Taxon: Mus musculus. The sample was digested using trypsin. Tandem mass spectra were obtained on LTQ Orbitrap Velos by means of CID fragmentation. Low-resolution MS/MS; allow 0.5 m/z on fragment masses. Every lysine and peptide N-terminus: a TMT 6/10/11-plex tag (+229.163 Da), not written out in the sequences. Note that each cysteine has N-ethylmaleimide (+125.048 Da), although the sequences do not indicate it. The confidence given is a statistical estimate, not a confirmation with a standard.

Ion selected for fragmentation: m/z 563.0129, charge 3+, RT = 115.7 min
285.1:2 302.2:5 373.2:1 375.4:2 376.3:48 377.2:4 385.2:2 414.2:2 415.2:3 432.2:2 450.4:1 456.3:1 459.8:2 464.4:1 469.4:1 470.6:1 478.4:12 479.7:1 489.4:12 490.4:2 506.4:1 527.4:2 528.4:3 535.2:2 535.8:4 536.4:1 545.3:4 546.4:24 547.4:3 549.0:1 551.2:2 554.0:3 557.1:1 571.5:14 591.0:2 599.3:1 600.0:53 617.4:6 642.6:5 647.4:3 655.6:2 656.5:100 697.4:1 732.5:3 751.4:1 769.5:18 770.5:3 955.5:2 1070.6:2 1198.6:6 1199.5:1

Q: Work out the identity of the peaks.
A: 376.3 y1 +K | 489.4 y2 +I | 546.4 y3 +G | 617.4 y4 +A | 732.5 y5 +D | 527.4 b3 +IIA | 769.5 b5 +EL | 955.5 b6 +W | 478.4 b6++ | 1070.6 b7 +D | 535.8 b7++ | 571.5 b8++ +A | 1198.6 b9 +G | 600.0 b9++ | 656.5 b10++ +I | 528.4 y3-H2O | 647.4 b10-H2O++ | 377.2 y1 isotope | 490.4 y2 isotope | 547.4 y3 isotope | 770.5 b5 isotope | 1199.5 b9 isotope

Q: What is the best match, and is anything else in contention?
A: IIAELWDAGIK (confidence 99%)

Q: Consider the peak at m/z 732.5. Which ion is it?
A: The peak at m/z 732.5 is y5: the last 5 residues (DAGIK), charge 1+.